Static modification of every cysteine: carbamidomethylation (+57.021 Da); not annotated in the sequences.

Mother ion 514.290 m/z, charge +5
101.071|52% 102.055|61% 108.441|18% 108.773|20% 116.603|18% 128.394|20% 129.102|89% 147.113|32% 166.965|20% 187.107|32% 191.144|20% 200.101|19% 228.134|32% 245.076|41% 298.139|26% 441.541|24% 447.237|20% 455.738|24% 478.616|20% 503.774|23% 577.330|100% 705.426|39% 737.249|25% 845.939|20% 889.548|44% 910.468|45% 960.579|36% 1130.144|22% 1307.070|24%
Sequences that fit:
1. EKRPEAAQLLEDVQAALKPFSVK | 0.90
Modified residues: none; Explained intensity: 69%; Backbone bonds with an ion: 6 of 22; Measured neutral mass: 2566.414 Da; Order not fixed by the main ion series: E1-Q8, L9-Q14, A16-L17, P19-V22
Fragment matches: 147.113 (y1), 577.330 (y5), 705.426 (y6), 889.548 (y8), 960.579 (y9), 910.468 (b8), 455.738 (b8^2), 129.102 (y1-H2O), 102.055 (a1), 187.107 (int SV), 200.101 (int AQ), 228.134 (int VQ), 245.076 (int ED), 298.139 (int PEA), 101.071 (imm. Q)

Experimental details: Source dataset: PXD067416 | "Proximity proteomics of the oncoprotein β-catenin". Biological source: Homo sapiens. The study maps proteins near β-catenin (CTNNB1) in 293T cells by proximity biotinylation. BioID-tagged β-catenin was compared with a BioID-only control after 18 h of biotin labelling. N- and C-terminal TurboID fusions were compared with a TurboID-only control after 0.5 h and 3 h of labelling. Conditions of this sample: strain: HEK293T; material: cells, streptavidin pull-down of biotinylated proteins; treatment: biotin; dose: 500 µM biotin; time: 3 h biotin labelling; medium: DMEM with 10% fetal bovine serum. Digestion enzyme: trypsin. MS instrument: LTQ Orbitrap Velos | fragmentation: HCD.